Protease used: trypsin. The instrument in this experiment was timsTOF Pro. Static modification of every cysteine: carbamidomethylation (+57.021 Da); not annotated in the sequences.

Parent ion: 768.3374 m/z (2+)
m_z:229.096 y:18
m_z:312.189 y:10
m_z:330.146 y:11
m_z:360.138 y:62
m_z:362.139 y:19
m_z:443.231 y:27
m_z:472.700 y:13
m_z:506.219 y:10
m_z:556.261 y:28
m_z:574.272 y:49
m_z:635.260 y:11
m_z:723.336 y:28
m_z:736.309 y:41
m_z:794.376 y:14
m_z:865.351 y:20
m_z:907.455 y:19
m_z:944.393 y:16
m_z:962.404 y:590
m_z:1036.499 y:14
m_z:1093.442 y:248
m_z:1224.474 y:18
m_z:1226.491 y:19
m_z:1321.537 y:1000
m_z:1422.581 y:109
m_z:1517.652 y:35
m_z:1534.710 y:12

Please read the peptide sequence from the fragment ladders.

The 2+ precursor at m/z 768.3374 corresponds to a neutral mass of 1534.660 Da.

y fragments, read from the C-terminus, starting with one water and one proton (19.018):
y? 506.219: +487.201 = a stretch that the mass alone does not identify
y? 635.260: +129.041 = E
y? 736.309: +101.049 = T
y? 865.351: +129.042 = E
y? 962.404: +97.053 = P
y? 1093.442: +131.038 = M
y? 1224.474: +131.032 = M
y? 1321.537: +97.063 = P
y? 1422.581: +101.044 = T
From the last y ion up to MH+: 113.09 = L/I

The b series goes from the N-terminus, and its starting value is a proton (1.007):
b? 312.189: +311.182 = a stretch that the mass alone does not identify
b? 443.231: +131.042 = M
b? 574.272: +131.041 = M

These singly charged ions give only part of the sequence: LTPMMPETE<gap 487.201>. Leu and Ile weigh the same, so both are written L.

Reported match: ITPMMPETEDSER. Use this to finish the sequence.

487.201: DSER, 487.203 by calculation
Its calculated mass is 1534.664 Da, and the precursor gives 1534.660.

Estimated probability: 0.99
What each peak is:
- b3, 312.189
- TPM internal, 330.146
- PMM internal, 360.138
- b4, 443.231
- y8-H2O++, 472.700
- y4, 506.219
- b5-H2O, 556.261
- b5, 574.272
- y5, 635.260
- y6, 736.309
- y7, 865.351
- y8-H2O, 944.393
- y8, 962.404
- y9, 1093.442
- y10, 1224.474
- y11, 1321.537
- y12, 1422.581